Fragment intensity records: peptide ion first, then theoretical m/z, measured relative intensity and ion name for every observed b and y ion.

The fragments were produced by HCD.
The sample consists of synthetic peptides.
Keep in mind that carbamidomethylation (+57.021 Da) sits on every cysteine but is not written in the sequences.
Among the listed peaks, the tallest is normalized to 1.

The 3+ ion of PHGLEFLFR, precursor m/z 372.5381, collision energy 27
161.5973,0.005 "y2++"
175.1190,0.189 "y1+"
203.1159,0.010 "b4++"
218.1394,0.065 "y3++"
235.1190,0.274 "b2+"
267.6372,0.062 "b5++"
291.6736,0.042 "y4++"
292.1404,0.187 "b3+"
322.1874,1.000 "y2+"
341.1714,0.020 "b6++"
405.2245,0.219 "b4+"
435.2714,0.763 "y3+"
509.7771,0.005 "y8++"
534.2671,0.348 "b5+"
582.3398,0.371 "y4+"
681.3355,0.227 "b6+"
711.3824,0.014 "y5+"

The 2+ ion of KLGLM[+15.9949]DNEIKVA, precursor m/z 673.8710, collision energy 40
189.1234,0.334 "y2+"
242.1863,0.633 "b2+"
299.2078,0.122 "b3+"
317.2183,0.492 "y3+"
412.2918,0.285 "b4+"
430.3024,0.066 "y4+"
459.2235,0.121 "b8++"
559.3272,0.173 "b5+"
674.3542,0.267 "b6+"
788.3971,0.395 "b7+"
917.4397,1.000 "b8+"
1030.5238,0.340 "b9+"

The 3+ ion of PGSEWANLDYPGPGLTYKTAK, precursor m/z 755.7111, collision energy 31
147.1128,0.279 "y1+"
155.0815,0.401 "b2+"
218.1499,0.096 "y2+"
242.1135,0.095 "b3+"
319.1976,0.148 "y3+"
371.1561,0.210 "b4+"
447.2926,0.068 "y4+"
489.7846,0.740 "y9++"
518.2953,0.169 "y10++"
557.2354,0.217 "b5+"
566.8217,1.000 "y11++"
610.3559,0.097 "y5+"
628.2725,0.209 "b6+"
648.3533,0.203 "y12++"
711.4036,0.230 "y6+"
742.3155,0.234 "b7+"
762.4089,0.047 "y14++"
819.4303,0.045 "y15++"
824.4876,0.050 "y7+"
881.5091,0.201 "y8+"
970.4265,0.664 "b9+"
978.5618,0.328 "y9+"
1035.5834,0.455 "y10+"
1084.5366,0.081 "y20++"
1132.6361,0.626 "y11+"
1295.6995,0.084 "y12+"

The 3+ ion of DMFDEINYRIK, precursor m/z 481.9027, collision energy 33
147.1128,0.255 "y1+"
247.0747,0.208 "b2+"
260.1969,0.080 "y2+"
347.2057,0.047 "y5++"
394.1431,0.019 "b3+"
403.7478,0.148 "y6++"
416.2980,0.092 "y3+"
468.2691,0.255 "y7++"
525.7825,0.426 "y8++"
579.3613,0.306 "y4+"
599.3168,0.702 "y9++"
664.8370,0.016 "y10++"
693.4042,1.000 "y5+"
806.4883,0.409 "y6+"
935.5309,0.299 "y7+"
1050.5579,0.229 "y8+"